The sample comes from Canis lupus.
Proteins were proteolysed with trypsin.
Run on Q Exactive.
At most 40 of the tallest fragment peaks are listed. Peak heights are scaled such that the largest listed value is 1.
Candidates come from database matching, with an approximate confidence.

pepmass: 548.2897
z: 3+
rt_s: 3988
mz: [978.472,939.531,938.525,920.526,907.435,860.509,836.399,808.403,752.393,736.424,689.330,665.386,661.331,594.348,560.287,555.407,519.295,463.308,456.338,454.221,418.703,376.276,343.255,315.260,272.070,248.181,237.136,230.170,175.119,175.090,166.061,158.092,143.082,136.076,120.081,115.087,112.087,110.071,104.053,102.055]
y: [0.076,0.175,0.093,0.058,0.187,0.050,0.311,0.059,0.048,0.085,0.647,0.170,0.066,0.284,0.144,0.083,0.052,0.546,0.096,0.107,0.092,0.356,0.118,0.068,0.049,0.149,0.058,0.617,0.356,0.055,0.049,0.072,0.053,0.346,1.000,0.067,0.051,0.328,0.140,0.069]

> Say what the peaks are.
imm. F	120.08
b4	689.33
whole tag	230.17
y2	463.31
y1	376.28
b5	836.40
y3	594.35
b6	907.44
y4	665.39
b3	560.29
imm. M	104.05
y5	736.42
b7	978.47
imm. E	102.06
int. AA-CO	115.09
a4	661.33
a5	808.40
int. AA	143.08

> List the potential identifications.
[TMT6plex]-NSEEFAAAMSK[TMT6plex]
Match confidence: confident, 99%